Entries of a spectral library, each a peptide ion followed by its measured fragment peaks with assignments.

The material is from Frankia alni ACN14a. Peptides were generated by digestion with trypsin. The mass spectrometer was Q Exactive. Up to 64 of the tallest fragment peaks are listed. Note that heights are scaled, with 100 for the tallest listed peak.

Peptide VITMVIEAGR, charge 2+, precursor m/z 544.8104
84.081 3
86.097 60 immonium L/I
110.071 5
112.087 3 immonium R-NH3
120.081 13
129.102 6
130.065 4
136.076 6
143.118 2
157.097 10
158.092 5 y1-NH3
159.076 3
159.091 7
169.134 5
171.112 3
175.119 18 y1
185.165 100 a2
187.071 3
187.144 2 internal IT-CO
197.128 3 internal IT-H2O
201.123 20
203.124 2
205.101 15 internal TM-CO
213.160 39 b2
215.137 4 internal IT
229.118 4
232.139 3 y2
233.095 16 internal TM
286.143 5
296.197 11 b3-H2O
302.098 5
303.177 15 y3
314.166 3
314.207 16 b3
328.169 2
332.163 9 internal TMV
357.178 3
365.722 2
374.212 2
415.187 2
422.736 7
427.236 4 b4-H2O
430.238 2
432.221 14 y4
445.248 4 b4
446.267 3
454.737 4
455.235 5
486.269 3 y9-H2O++
575.319 6
617.338 3
644.373 41 y6
674.382 6
700.343 3
730.420 2
731.423 3
775.414 25 y7
832.429 4
858.483 6
859.490 11
875.476 3
876.462 85 y8
886.440 3
989.537 3 y9
Confidence in the match: confident

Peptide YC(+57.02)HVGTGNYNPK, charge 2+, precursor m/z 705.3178
110.072 57 immonium H
129.103 33 y1-H2O
136.076 31 immonium Y
147.113 6 y1
175.118 6
181.097 29
209.139 26 internal HV-CO
222.123 6
226.155 18 y2-H2O
230.319 5
237.133 32 internal HV
240.134 15
244.166 71 y2
277.141 5
296.103 5 a2
298.098 5 internal C(+57.02)H
324.101 5 b2
341.183 7 y3-NH3
352.141 15
358.208 9 y3
370.152 28
397.168 6 internal C(+57.02)HV
425.163 7
447.228 8
450.008 5
461.161 81 b3
521.274 7 y4
532.229 8
543.768 59 y10++
560.227 20 b4
619.276 6
623.790 9 y11++
692.333 6 y6
793.379 5 y7
843.365 8
850.403 100 y8
932.431 5 y9-NH3
949.474 41 y9
952.441 9
1023.485 7
1086.533 27 y10
1087.519 8
1151.536 17
1166.451 8 b10
Confidence in the match: confident

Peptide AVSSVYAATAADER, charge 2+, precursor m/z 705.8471
110.072 4
129.103 6
136.076 6 immonium Y
143.118 36 a2
147.113 2
157.061 2 internal SS-H2O
158.092 2 y1-NH3
171.113 35 b2
173.092 4 internal AT
175.071 2 internal SS
175.119 22 y1
187.108 3 internal VS
197.165 3
218.150 8
225.160 4
235.108 2 internal YA
235.144 2
240.134 5 b3-H2O
244.165 3
256.129 15 internal VSS-H2O
258.145 9 b3
274.140 7 internal VSS
274.187 4
282.145 2
284.122 2
302.134 2
304.162 50 y2
309.156 22
327.166 33 b4-H2O
345.177 12 b4
386.204 2
398.238 4
403.196 4
404.215 6
408.224 5
416.249 4 a5
419.191 5 y3
426.237 11 b5-H2O
444.244 2 b5
446.242 5
470.187 2
472.219 1 y4-H2O
473.206 2
488.196 2
490.226 11 y4
508.237 2
533.256 5
561.263 14 y5
590.305 4
661.316 2
662.309 21 y6
687.350 4
688.345 5
715.333 3 y7-H2O
733.349 39 y7
786.374 3 y8-H2O
803.430 2
804.386 42 y8
925.420 2
949.433 4 y9-H2O
967.449 100 y9
1066.517 12 y10
1153.552 9 y11
1240.583 20 y12
Confidence in the match: confident